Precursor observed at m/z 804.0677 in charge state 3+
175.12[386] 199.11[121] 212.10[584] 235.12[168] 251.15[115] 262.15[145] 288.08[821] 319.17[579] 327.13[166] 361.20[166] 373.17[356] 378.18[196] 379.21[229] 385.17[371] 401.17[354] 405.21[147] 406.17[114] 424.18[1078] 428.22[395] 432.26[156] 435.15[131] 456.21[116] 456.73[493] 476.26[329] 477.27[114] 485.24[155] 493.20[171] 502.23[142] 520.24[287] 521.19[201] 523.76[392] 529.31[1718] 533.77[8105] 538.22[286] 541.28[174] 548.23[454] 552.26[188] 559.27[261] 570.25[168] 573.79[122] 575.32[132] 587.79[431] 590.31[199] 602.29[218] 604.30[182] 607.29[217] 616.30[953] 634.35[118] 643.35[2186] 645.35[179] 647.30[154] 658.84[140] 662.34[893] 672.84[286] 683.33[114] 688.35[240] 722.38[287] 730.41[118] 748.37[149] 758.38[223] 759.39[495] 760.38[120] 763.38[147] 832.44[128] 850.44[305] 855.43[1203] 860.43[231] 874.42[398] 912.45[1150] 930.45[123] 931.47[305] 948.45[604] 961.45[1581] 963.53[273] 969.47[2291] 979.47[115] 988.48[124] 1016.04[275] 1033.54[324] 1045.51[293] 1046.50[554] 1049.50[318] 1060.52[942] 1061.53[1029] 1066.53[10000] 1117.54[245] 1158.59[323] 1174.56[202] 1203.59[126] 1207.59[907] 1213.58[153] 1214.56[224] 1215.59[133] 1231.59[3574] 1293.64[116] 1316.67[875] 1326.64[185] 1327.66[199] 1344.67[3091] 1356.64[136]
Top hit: WPHLQPTADAGGLPGGPDNPLGSR [very strong, 99%]
Mods: none | Elemental formula: C106H160N32O33 | Observed mass: 2409.181 Da | Residues whose order the peaks leave open: W1-Q5, T7-D9
Matched peaks: 175.12: y1; 199.11: internal-PT; 212.10: internal-NP; 235.12: internal-PH; 251.15: internal-HL; 262.15: y2; 319.17: y3; 327.13: internal-PDN; 379.21: internal-HLQ; 385.17: internal-PTAD; 424.18: internal-PDNP; 428.22: y8^2; 432.26: y4; 456.21: internal-PTADA; 456.73: y9^2; 476.26: internal-PHLQ; 485.24: y10^2; 523.76: b9^2; 529.31: y5; 533.77: y11^2; 559.27: b10^2; 587.79: b11^2; 590.31: y12^2; 607.29: b12-H2O^2; 616.30: b12^2; 634.35: a5; 643.35: y6; 662.34: b5; 672.84: b13^2; 758.38: y7; 759.39: b6; 855.43: y8; 912.45: y9; 930.45: y20-NH3^2; 969.47: y10; 1046.50: b9; 1049.50: y11-NH3; 1066.53: y11; 1117.54: b10; 1174.56: b11; 1203.59: a12; 1213.58: b12-H2O; 1214.56: b12-NH3; 1231.59: b12; 1293.64: y14; 1316.67: a13; 1344.67: b13

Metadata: The sample originates from Methylocystis hydrogenophila. Sample details: strain: SC2; material: cells. The proteins had been digested by trypsin. Spectra from Q Exactive.